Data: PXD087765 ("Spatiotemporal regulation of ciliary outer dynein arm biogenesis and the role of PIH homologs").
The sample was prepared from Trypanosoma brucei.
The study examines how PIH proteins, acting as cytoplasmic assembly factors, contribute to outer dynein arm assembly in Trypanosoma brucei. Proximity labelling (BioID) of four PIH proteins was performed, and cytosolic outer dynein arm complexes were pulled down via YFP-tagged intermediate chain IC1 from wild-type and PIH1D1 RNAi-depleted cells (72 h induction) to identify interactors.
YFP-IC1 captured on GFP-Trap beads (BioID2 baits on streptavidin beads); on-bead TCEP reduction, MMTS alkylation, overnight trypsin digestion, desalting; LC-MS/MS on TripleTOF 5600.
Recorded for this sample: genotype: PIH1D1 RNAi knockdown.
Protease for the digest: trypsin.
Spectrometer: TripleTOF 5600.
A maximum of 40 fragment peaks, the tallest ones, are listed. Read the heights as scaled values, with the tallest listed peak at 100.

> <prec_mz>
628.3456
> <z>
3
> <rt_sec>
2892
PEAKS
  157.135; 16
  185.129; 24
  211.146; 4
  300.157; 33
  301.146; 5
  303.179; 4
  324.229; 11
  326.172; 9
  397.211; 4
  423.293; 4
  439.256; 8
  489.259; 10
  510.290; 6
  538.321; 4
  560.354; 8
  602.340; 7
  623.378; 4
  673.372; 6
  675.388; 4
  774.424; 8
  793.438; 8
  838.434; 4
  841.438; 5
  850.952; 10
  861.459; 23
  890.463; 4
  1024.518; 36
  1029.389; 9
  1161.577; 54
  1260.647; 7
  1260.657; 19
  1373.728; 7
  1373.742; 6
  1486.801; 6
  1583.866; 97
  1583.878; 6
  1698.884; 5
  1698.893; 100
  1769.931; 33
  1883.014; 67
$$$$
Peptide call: LADPLLVHYSTALWQR
Match confidence: 99%
Competing matches: none
PTMs: none
Molecular formula: C88H135N23O23
Theoretical neutral mass: 1882.0101 Da
Backbone bonds with an ion: 14 of 15
Source protein: Uncharacterized protein (Tb10.406.0610, Q389U4)
Protein positions: 298-313
Labelled peaks: 157.135 -> a(2), 185.129 -> b(2), 211.146 -> PL internal, 300.157 -> b(3), 303.179 -> y(2), 324.229 -> PLL internal, 326.172 -> DPL internal, 397.211 -> b(4), 423.293 -> PLLV internal, 439.256 -> DPLL internal, 489.259 -> y(3), 510.290 -> b(5), 560.354 -> PLLVH internal, 602.340 -> y(4), 623.378 -> b(6), 673.372 -> y(5), 774.424 -> y(6), 841.438 -> y(14)-NH3 2+, 861.459 -> y(7), 1024.518 -> y(8), 1161.577 -> y(9), 1260.647 -> y(10), 1373.728 -> y(11), 1486.801 -> y(12), 1583.866 -> y(13), 1698.893 -> y(14), 1769.931 -> y(15), 1883.014 -> parent